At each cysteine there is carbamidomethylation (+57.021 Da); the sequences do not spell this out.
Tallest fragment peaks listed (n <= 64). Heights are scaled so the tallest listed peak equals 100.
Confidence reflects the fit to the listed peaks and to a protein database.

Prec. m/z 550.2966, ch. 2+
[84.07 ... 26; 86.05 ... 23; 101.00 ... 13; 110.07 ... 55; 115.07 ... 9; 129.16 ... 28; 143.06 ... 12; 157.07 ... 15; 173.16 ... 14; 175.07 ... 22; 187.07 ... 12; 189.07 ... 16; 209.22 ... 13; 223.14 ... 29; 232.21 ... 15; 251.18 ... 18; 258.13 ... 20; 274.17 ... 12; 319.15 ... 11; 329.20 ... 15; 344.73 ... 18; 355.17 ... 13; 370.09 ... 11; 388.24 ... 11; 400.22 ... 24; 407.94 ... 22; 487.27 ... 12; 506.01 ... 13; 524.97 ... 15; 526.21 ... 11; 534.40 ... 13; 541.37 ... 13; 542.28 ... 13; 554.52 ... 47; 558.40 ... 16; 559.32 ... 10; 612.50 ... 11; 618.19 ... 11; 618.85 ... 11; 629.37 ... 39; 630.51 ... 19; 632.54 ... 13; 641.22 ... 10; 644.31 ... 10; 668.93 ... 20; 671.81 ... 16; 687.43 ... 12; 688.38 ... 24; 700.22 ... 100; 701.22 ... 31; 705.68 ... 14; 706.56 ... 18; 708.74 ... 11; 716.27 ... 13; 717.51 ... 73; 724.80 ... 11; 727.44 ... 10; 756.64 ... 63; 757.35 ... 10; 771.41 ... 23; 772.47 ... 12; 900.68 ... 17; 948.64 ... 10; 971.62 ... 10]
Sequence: AADAAAAAVAAAR
Probability correct: 99%
Elemental formula: C45H78N16O16
Calculated mass: 1098.5782 Da
Precursor mass error: +0.4 ppm
Share of listed intensity explained: 31%
Bond coverage: 9 of 12
Protein match: non-specific serine/threonine protein kinase (TGME49_289050, S8EWT9)
Protein positions: 2058-2070
Observed mass: 1098.579 Da
Ion assignments: 700.22: y(8), 629.37: y(7), 701.22: y(8) isotope, 400.22: b(5), 771.41: y(9), 175.07: y(1), 258.13: b(3), 630.51: y(7) isotope, 558.40: y(6), 157.07: y(1)-H2O, 329.20: b(4), 541.37: prec-H2O^2, 143.06: b(2), 772.47: y(9) isotope, 487.27: y(5), 388.24: y(4), 115.07: a(2)

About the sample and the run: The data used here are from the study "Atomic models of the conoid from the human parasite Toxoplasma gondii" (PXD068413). Biological source: Toxoplasma gondii. Protease: trypsin. The instrument in this experiment was Orbitrap Eclipse. Fragments were measured at unit resolution, so match them within 0.5 m/z.